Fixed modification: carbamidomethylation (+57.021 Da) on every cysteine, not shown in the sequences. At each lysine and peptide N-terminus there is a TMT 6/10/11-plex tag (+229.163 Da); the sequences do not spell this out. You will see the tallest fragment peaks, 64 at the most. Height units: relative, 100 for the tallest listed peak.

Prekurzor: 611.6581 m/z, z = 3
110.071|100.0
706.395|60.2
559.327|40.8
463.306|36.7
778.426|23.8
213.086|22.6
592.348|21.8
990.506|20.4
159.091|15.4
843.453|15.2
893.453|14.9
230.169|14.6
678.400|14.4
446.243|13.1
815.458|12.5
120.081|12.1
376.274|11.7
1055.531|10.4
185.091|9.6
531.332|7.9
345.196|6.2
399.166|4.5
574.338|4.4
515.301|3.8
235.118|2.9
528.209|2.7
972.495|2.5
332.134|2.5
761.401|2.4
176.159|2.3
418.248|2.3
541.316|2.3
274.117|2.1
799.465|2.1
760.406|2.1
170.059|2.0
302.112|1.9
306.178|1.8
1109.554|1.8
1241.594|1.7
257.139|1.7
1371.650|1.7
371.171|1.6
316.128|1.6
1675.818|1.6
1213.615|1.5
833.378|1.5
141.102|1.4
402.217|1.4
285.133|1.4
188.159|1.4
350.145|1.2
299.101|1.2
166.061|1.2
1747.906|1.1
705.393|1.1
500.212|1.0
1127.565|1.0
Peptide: DTLFHPDWESK [0.99]
Share of listed intensity explained: 94%
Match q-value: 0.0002
Protein: Importin N-terminal domain-containing protein (NEMVEDRAFT_v1g243273, A7S6U9)
Taxon: Nematostella vectensis
Neutral mass: 1831.952 Da
Peak identities: y1 +K (376.274), y2 +S (463.306), y3 +E (592.348), y4 +W (778.426), y5 +D (893.453), y6 +P (990.506), y7 +H (1127.565), b1 +D (345.196), b2 +T (446.243), b3 +L (559.327), b4 +F (706.395), b5 +H (843.453), b7 +PD (1055.531), y3-H2O (574.338), y4-NH3 (761.401), y6-H2O (972.495), y7-H2O (1109.554), b3-H2O (541.316), a2 (418.248), a3 (531.332), a4 (678.400), a5 (815.458), int PD-CO (185.091), int PD (213.086), int HP (235.118), int FH-CO (257.139), int DW-CO (274.117), int FH (285.133), int DW (302.112), int WE (316.128), int HPD (350.145), int PDW (399.166), int PDWE (528.209), H immonium (110.071), F immonium (120.081), W immonium (159.091), intact tag (230.169)

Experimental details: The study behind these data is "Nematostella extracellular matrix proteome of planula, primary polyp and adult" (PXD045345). The material is from Nematostella vectensis. The sample: material: decellularized mesoglea (extracellular matrix). The proteins had been digested by trypsin. Mass spectrometer: Q Exactive.